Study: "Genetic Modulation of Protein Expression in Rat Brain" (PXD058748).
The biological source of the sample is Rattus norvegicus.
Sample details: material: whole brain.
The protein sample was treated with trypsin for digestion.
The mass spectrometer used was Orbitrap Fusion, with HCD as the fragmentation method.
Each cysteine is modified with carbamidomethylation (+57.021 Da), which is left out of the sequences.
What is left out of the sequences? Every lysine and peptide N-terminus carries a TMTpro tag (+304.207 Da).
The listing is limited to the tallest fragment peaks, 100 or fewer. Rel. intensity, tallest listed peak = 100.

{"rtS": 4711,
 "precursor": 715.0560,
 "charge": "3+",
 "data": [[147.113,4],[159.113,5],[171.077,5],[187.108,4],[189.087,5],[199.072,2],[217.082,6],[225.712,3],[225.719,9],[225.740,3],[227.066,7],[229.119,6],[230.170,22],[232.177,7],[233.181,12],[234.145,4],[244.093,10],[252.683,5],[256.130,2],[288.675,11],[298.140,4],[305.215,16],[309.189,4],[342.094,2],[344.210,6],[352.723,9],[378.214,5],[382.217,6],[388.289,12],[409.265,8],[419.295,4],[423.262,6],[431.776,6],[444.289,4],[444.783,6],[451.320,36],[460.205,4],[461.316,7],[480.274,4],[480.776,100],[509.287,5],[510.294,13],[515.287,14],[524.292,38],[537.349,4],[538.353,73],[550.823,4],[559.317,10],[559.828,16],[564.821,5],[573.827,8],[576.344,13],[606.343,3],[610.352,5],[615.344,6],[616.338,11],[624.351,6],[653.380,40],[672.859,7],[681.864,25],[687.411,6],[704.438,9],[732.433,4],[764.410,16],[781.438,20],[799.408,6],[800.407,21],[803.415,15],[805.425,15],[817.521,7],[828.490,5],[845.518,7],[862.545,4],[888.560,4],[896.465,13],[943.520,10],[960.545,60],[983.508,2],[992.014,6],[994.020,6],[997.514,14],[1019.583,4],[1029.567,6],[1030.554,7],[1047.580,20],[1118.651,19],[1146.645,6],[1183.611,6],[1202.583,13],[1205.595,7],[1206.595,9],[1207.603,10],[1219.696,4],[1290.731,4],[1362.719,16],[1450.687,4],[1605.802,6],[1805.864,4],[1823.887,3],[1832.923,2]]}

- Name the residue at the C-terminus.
  K = lysine.

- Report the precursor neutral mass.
  2142.146 Da = 3 × (m/z − 1.00728).

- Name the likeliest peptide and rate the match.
  RDGVLDSVTDQDSK (confidence 0.99)

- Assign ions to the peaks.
  451.320: y1
538.353: y2
653.380: y3
781.438: y4
896.465: y5
997.514: y6
1183.611: y8
461.316: b1
576.344: b2
288.675: b2 2+
732.433: b4
845.518: b5
423.262: b5 2+
960.545: b6
480.776: b6 2+
1047.580: b7
524.292: b7 2+
1146.645: b8
573.827: b8 2+
624.351: b9 2+
1362.719: b10
681.864: b10 2+
1605.802: b12
764.410: y4-NH3
382.217: y4-H2O 2+
559.317: b2-NH3
616.338: b3-NH3
828.490: b5-NH3
943.520: b6-NH3
1029.567: b7-H2O
1030.554: b7-NH3
515.287: b7-H2O 2+
564.821: b8-H2O 2+
672.859: b10-H2O 2+
704.438: a4
817.521: a5
1019.583: a7
1118.651: a8
159.113: internal SV-CO
187.108: internal SV
189.087: internal TD-CO
199.072: internal TD-H2O
217.082: internal TD
229.119: internal LD
244.093: internal DQ
305.215: whole tag

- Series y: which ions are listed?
  y1, y2, y3, y4, y5, y6 and y8.

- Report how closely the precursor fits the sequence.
  Against the calculated m/z of 715.0544, the error is +2.2 ppm.

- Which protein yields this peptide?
  Ig kappa chain C region, A allele (P01836), residues 48 to 61; number of other genes with the same peptide: 5.

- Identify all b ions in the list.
  b1, b2, b4, b5, b6, b7, b8, b9, b10 and b12.